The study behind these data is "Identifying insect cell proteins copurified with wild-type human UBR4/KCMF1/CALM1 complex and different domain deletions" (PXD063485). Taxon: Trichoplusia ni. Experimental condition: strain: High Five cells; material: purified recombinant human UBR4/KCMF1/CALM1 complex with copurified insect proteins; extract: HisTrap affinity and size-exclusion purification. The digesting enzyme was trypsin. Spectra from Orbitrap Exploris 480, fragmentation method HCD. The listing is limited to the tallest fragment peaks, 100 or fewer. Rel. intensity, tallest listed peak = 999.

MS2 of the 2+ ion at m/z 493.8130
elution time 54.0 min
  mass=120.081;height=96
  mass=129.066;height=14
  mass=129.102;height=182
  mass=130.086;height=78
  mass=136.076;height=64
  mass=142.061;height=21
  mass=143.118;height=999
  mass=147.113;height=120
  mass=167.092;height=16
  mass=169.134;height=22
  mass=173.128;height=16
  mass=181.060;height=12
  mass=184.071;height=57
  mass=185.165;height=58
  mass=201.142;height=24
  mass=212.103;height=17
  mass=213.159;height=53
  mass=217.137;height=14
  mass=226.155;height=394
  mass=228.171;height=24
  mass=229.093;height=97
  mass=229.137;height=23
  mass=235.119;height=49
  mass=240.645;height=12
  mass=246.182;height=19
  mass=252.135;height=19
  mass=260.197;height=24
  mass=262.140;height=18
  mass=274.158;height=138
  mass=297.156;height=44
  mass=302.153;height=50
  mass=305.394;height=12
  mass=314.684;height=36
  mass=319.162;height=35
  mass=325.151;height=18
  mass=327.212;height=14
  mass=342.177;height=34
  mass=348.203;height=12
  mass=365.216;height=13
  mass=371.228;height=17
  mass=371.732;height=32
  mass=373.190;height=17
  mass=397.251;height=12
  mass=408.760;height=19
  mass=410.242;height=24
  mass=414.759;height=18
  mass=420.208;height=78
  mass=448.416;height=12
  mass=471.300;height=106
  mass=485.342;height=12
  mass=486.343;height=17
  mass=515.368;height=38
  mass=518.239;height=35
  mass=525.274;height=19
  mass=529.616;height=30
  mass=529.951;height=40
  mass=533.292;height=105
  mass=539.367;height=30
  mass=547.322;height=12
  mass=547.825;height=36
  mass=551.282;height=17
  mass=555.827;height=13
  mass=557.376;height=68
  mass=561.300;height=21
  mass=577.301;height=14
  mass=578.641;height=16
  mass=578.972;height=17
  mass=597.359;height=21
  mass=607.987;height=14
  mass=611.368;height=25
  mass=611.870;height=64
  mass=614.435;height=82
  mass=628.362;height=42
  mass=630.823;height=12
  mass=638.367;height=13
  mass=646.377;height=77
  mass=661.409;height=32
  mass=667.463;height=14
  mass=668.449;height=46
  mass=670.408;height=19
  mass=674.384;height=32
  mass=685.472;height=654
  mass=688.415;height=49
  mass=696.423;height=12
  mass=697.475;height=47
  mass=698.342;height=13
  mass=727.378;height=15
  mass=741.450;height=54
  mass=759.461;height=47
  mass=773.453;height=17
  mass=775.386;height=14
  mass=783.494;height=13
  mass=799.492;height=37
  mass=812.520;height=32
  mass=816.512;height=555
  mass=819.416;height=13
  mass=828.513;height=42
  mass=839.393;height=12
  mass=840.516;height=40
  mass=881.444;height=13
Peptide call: [Carbamidomethyl]-LMAVRIVK (prob. 75%)
Assigned peaks: a_1 143.12; y_6 685.47; y_7 816.51; y_1-H2O 129.10; a_2 274.16; y_1 147.11; y_5 614.44; y_1-NH3 130.09; internal IV-CO 185.17; b_6 741.45; internal IV 213.16; b_2 302.15; y_6-NH3 668.45; b_5 628.36; b_7 840.52; y_4 515.37; y_7-NH3 799.49; b_5^2 314.68; a_7 812.52; y_2-H2O 228.17; y_2 246.18; y_7^2 408.76; b_3 373.19; b_6^2 371.23; internal AVR 327.21